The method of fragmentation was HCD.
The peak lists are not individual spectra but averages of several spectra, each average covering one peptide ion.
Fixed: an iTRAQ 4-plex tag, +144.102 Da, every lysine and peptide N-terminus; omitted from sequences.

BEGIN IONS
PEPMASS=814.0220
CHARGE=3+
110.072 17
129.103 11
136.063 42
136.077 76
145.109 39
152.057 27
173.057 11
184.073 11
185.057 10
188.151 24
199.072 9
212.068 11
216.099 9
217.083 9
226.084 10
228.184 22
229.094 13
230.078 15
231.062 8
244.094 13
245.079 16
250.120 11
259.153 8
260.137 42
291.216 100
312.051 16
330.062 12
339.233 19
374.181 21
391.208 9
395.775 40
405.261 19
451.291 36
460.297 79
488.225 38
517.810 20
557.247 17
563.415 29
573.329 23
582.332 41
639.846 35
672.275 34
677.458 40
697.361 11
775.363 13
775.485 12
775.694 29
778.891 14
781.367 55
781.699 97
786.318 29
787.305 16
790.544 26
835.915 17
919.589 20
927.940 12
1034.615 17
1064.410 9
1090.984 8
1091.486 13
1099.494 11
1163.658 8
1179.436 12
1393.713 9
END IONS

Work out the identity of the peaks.
291.216 is y1 +K; 563.415 is y2 +K; 677.458 is y3 +N; 339.233 is y3^2; 790.544 is y4 +L; 395.775 is y4^2; 919.589 is y5 +E; 460.297 is y5^2; 1034.615 is y6 +D; 517.810 is y6^2; 1163.658 is y7 +E; 582.332 is y7^2; 639.846 is y8^2 +D; 1393.713 is y9 +D; 697.361 is y9^2; 778.891 is y10^2 +Y; 835.915 is y11^2 +N; 260.137 is b1 +D; 374.181 is b2 +N; 488.225 is b3 +N; 451.291 is y5-18^2; 573.329 is y7-18^2; 927.940 is y13-98^2; 557.247 is b4-98; 672.275 is b5-98; 786.318 is b6-98; 1064.410 is b8-98; 1179.436 is b9-98; 781.367 is p-98^3; 217.083 is internal-DE-28; 229.094 is internal-NN; 230.078 is internal-DN; 231.062 is internal-DD; 245.079 is internal-DE; 136.077 is imm(Y); 145.109 is whole tag; 781.699 is p-98^3+i

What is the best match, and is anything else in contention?
DNNS[Phospho]DNYDDEDELNKK
P(correct): 99%

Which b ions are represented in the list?
b1, b2 and b3.